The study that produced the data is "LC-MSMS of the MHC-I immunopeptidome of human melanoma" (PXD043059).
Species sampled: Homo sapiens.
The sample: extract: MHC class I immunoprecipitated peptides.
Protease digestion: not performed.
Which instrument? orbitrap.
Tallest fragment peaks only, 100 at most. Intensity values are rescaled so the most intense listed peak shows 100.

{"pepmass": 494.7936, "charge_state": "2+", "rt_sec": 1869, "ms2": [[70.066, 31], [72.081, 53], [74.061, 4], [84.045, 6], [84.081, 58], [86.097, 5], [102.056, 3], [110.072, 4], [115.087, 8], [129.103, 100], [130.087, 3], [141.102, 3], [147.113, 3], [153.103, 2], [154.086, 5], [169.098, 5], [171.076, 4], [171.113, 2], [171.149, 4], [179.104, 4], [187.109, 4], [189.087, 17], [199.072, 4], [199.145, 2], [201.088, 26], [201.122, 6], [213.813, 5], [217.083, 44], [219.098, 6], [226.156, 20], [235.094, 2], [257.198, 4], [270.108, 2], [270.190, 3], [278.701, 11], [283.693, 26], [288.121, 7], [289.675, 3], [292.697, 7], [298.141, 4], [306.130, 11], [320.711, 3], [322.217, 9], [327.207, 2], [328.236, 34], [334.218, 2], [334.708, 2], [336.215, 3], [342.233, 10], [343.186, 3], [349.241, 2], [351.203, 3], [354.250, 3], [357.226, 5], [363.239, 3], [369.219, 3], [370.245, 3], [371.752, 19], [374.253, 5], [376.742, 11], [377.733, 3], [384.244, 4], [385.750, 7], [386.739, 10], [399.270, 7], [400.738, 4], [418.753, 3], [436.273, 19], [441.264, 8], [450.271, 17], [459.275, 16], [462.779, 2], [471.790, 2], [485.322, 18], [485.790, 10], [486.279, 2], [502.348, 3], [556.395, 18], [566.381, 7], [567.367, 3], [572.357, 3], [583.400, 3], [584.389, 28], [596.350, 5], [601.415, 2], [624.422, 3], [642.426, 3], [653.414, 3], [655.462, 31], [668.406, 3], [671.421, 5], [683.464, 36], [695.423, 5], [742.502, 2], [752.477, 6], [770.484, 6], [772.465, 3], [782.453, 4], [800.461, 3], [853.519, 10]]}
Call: RLSKVVSEA - firm, 99%
Formula: C42H77N13O14
Monoisotopic mass: 987.5713 Da
Cleavages seen: 7 of 8
Protein match: Zinc finger FYVE domain-containing protein 26 (ZFYVE26, Q68DK2)
Measured neutral mass: 987.573 Da
Peak labels: y2+ 219.098; y3+ 306.130; b2+ 270.190; b3+ 357.226; b4+ 485.322; b5+ 584.389; b5++ 292.697; b6+ 683.464; b6++ 342.233; b7+ 770.484; b7++ 385.750; b8++ 450.271; y2-H2O+ 201.088; y3-H2O+ 288.121; b5-H2O+ 566.381; b5-NH3+ 567.367; b5-H2O++ 283.693; b7-H2O+ 752.477; b7-H2O++ 376.742; b8-H2O++ 441.264; a5+ 556.395; a6+ 655.462; parent-H2O++ 485.790; parent-NH3++ 486.279; immonium V 72.081; immonium E-H2O 84.045; immonium K-NH3 84.081; immonium L/I 86.097; immonium E 102.056